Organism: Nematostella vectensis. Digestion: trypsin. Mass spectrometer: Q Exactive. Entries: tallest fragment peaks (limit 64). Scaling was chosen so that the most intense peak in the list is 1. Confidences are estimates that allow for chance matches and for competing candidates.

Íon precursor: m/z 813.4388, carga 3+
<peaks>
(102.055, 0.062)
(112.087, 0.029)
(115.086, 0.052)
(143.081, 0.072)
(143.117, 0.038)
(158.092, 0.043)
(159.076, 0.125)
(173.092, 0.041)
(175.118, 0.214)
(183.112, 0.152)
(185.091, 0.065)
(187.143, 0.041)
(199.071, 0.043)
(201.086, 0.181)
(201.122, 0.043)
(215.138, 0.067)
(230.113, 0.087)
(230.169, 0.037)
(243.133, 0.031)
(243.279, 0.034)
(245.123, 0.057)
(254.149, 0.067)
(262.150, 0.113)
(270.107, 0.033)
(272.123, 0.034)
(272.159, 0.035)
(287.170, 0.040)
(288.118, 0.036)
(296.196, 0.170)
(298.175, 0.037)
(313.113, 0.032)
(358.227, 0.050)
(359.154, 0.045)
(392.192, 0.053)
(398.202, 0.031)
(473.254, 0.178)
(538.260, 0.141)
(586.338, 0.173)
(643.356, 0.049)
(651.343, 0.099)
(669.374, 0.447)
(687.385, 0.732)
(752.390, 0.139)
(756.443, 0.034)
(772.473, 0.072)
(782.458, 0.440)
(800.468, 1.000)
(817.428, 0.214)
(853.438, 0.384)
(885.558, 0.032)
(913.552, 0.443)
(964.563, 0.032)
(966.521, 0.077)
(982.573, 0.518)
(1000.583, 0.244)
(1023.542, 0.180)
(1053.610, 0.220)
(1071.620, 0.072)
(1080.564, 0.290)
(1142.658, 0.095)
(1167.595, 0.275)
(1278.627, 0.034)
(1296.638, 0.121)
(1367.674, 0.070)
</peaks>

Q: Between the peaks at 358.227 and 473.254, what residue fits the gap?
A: The gap comes to 115.027. The residue that fits is aspartate (D), residue mass 115.027.

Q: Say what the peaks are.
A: y1 +R 175.118 | y2 +S 262.150 | y4 +EF 538.260 | y5 +L 651.343 | y6 +T 752.390 | y7 +T 853.438 | y8 +I 966.521 | y9 +G 1023.542 | y10 +G 1080.564 | y11 +S 1167.595 | y12 +E 1296.638 | y13 +A 1367.674 | b1 +(tmt)-Q 358.227 | b2 +D 473.254 | b3 +L 586.338 | b4 +T 687.385 | b5 +L 800.468 | b6 +I 913.552 | b7 +S 1000.583 | b8 +A 1071.620 | b9 +A 1142.658 | y1-NH3 158.092 | y2-NH3 245.123 | y3-NH3 392.192 | y12-H2O 1278.627 | b4-H2O 669.374 | b5-H2O 782.458 | b7-H2O 982.573 | b8-H2O 1053.610 | a5 772.473 | a6 885.558 | internal AA-CO 115.086 | internal AA 143.081 | internal SA 159.076 | internal AE-CO 173.092 | internal IS-H2O 183.112 | internal LT-CO 187.143 | internal AE 201.086 | internal IS 201.122 | internal LT 215.138 | internal SAA 230.113 | internal LE 243.133 | internal ISA-H2O 254.149 | internal AES-H2O 270.107 | internal AAE 272.123 | internal ISA 272.159 | internal AES 288.118 | internal SAAE 359.154 | imm(E) 102.055 | imm(R-NH3) 112.087 | whole tag 230.169

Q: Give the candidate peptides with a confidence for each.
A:
- (tmt)-QDLTLISAAESGGITTLEFSR	99%

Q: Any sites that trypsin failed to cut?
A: There are none.